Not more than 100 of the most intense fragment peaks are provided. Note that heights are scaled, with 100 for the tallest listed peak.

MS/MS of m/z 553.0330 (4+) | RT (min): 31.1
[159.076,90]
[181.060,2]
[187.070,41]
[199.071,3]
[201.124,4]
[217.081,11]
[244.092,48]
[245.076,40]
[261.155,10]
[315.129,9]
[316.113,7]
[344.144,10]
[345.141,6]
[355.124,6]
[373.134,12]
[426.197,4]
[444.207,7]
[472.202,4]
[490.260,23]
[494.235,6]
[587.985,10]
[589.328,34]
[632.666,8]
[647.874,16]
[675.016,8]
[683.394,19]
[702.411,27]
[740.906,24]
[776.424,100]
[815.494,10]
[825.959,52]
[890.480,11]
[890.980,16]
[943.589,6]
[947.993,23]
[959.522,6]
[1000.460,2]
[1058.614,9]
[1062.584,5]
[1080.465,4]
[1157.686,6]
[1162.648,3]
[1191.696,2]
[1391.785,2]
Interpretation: DAGADEVADAHVDKIIVTQNK
Confidence: firm, 99%
Mods: none
Molecular formula: C93H153N27O35
Calculated monoisotopic mass: 2208.1022 Da
Precursor mass error: +0.3 ppm
Share of listed intensity explained: 89%
Bonds covered: 17 of 20
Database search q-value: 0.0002
Protein match: Extracellular solute-binding protein, family protein 5, putative (MSMEG_0643, A0QQ65)
Position in protein: 243-263
Measured neutral mass: 2208.103 Da
Peak labels: y2 = 261.16, y4 = 490.26, y5 = 589.33, y6 = 702.41, y7 = 815.49, y8 = 943.59, y9 = 1058.61, y10 = 1157.69, y11(2+) = 647.87, y12(2+) = 683.39, y13(2+) = 740.91, y14(2+) = 776.42, y15(2+) = 825.96, y16(2+) = 890.48, y17(2+) = 947.99, y19(3+) = 675.02, b2 = 187.07, b3 = 244.09, b4 = 315.13, a2 = 159.08, int VT = 201.12, int DE-CO = 217.08, int DE = 245.08, int ADE = 316.11, int DEV = 344.14, int GADE = 373.13, y16(2+) 13C = 890.98

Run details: Sample from Mycolicibacterium smegmatis. The digestion used trypsin. Instrument: Orbitrap Fusion Lumos (fragmentation by HCD).